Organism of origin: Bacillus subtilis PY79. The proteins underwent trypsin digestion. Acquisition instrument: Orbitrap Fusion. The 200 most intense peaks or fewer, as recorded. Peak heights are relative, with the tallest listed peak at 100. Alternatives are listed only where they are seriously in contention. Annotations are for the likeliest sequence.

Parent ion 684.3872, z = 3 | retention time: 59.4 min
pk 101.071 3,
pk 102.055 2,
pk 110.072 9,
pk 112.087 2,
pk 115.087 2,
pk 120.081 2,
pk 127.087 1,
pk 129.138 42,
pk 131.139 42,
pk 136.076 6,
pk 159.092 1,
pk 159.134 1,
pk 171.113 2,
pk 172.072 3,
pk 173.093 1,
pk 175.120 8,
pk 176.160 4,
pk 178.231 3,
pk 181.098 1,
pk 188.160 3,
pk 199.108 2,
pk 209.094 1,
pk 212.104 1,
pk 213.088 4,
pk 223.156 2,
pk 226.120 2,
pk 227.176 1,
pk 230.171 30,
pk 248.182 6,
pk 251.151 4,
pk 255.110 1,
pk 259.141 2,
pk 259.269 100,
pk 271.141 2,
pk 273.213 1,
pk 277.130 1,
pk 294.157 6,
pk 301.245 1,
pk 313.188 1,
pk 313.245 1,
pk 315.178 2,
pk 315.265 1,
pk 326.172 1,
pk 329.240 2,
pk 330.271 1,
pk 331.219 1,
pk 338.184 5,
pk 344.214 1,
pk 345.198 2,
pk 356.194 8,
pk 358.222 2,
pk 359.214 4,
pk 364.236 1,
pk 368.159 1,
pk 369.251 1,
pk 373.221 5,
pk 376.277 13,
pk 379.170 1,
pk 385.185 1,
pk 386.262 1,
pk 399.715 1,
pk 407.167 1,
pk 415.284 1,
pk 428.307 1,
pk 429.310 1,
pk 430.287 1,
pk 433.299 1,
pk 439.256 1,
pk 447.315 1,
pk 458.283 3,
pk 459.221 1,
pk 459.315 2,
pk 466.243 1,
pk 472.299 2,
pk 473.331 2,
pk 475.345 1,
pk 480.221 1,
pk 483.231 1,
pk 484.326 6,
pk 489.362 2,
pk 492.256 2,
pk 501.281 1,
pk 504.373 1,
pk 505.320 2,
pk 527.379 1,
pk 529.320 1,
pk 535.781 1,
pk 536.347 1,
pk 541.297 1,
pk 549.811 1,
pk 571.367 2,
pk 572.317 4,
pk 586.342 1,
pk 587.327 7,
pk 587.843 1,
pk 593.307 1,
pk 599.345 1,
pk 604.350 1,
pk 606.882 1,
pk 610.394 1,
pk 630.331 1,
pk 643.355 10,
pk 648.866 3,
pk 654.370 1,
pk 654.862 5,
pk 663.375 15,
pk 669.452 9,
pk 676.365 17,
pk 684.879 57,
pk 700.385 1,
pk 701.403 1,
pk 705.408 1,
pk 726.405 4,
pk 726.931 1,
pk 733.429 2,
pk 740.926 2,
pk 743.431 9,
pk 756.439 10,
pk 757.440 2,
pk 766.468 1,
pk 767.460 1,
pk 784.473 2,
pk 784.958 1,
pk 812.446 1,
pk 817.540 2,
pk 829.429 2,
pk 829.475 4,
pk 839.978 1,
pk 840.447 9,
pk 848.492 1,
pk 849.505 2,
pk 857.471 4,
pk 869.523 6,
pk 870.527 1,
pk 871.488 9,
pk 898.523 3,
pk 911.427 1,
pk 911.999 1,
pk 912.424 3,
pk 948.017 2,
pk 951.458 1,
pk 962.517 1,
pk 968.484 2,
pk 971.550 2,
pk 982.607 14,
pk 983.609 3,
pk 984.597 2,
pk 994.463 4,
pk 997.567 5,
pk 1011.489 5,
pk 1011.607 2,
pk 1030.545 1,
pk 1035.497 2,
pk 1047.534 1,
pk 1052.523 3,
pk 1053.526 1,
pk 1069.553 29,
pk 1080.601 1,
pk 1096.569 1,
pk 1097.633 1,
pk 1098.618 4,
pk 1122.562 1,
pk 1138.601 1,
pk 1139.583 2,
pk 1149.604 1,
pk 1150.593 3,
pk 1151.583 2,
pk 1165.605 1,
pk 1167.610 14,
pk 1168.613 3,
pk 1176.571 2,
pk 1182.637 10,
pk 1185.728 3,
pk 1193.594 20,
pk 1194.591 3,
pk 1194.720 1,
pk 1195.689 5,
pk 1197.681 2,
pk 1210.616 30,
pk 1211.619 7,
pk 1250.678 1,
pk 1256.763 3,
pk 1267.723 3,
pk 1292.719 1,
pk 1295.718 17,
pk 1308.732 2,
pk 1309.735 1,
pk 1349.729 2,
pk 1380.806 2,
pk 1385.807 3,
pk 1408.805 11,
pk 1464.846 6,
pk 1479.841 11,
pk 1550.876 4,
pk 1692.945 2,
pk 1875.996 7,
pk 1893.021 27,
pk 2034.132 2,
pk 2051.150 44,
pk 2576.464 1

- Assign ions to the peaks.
  y1: 175.12
y3: 373.22
y4: 501.28
y5: 572.32
y6: 643.36
y7: 756.44
y8: 869.52
y9: 982.61
y10: 1097.63
y12: 1308.73
y13: 1464.85
y15: 1692.95
b1: 359.21
b2: 472.30
b3: 587.33
b4: 743.43
b5: 857.47
b7: 1069.55
b8: 1182.64
b9: 1295.72
b10: 1408.81
b11: 1479.84
b12: 1550.88
b13++: 839.98
y2-NH3: 259.14
y3-NH3: 356.19
y10-NH3: 1080.60
b4-NH3: 726.41
b5-NH3: 840.45
b7-NH3: 1052.52
b8-NH3: 1165.61
a1: 331.22
a5: 829.48
a9: 1267.72
a10: 1380.81
parent: 2051.15
int. AAQ: 271.14
int. PDL: 326.17
int. LIAA: 369.25
int. PDLL: 439.26
int. DRNP: 483.23
imm Q: 101.07
imm E: 102.06
imm R-NH3: 112.09
tag ion: 230.17
reporter: 129.14
reporter: 131.14
y7 13C: 757.44
y8 13C: 870.53
y9 13C: 983.61
b7-NH3 13C: 1053.53
y12 13C: 1309.74

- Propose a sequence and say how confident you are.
  1) (+229.16)-EIDRNPDLLIAAQPTR, 0.99